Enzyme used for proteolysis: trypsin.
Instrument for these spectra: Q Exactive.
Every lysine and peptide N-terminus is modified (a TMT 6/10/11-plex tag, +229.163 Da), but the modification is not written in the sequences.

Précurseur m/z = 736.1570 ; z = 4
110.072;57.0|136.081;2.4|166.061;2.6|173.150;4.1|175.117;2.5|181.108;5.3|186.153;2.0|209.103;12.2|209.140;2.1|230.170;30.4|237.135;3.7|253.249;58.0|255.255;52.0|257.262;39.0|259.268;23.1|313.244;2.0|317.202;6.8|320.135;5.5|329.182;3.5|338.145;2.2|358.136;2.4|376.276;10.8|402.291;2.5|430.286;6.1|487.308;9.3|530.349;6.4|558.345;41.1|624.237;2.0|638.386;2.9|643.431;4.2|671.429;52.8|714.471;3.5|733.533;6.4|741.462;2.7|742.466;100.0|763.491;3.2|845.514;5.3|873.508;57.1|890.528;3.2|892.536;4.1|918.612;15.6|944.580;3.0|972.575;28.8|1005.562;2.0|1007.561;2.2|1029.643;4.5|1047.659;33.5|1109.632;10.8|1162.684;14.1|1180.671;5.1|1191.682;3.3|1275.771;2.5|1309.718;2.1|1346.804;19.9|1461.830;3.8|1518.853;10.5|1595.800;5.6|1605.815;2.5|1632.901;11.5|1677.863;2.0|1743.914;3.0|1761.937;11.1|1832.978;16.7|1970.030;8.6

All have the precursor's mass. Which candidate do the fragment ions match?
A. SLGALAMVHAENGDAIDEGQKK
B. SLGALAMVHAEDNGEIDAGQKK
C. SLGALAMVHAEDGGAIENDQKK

A, SLGALAMVHAENGDAIDEGQKK. Matched b and y ions by option: 26 for A, 20 for B and 17 for C.

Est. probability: 0.99
Marked peaks:
| m/z | ion |
|---|---|
| 110.072 | immonium H |
| 181.108 | HA-CO internal |
| 209.103 | HA internal |
| 209.140 | VH-CO internal |
| 230.170 | whole tag |
| 237.135 | VH internal |
| 317.202 | b1 |
| 320.135 | HAE-H2O internal |
| 338.145 | HAE internal |
| 358.136 | NGDA internal |
| 376.276 | y1 |
| 402.291 | a2 |
| 430.286 | b2 |
| 487.308 | b3 |
| 530.349 | a4 |
| 558.345 | b4 |
| 638.386 | y7^2 |
| 643.431 | a5 |
| 671.429 | b5 |
| 714.471 | a6 |
| 733.533 | y2 |
| 742.466 | b6 |
| 845.514 | a7 |
| 873.508 | b7 |
| 918.612 | y4 |
| 944.580 | a8 |
| 972.575 | b8 |
| 1029.643 | y5-H2O |
| 1047.659 | y5 |
| 1109.632 | b9 |
| 1162.684 | y6 |
| 1180.671 | b10 |
| 1275.771 | y7 |
| 1309.718 | b11 |
| 1346.804 | y8 |
| 1461.830 | y9 |
| 1518.853 | y10 |
| 1595.800 | b14 |
| 1632.901 | y11 |
| 1743.914 | y12-H2O |
| 1761.937 | y12 |
| 1832.978 | y13 |
| 1970.030 | y14 |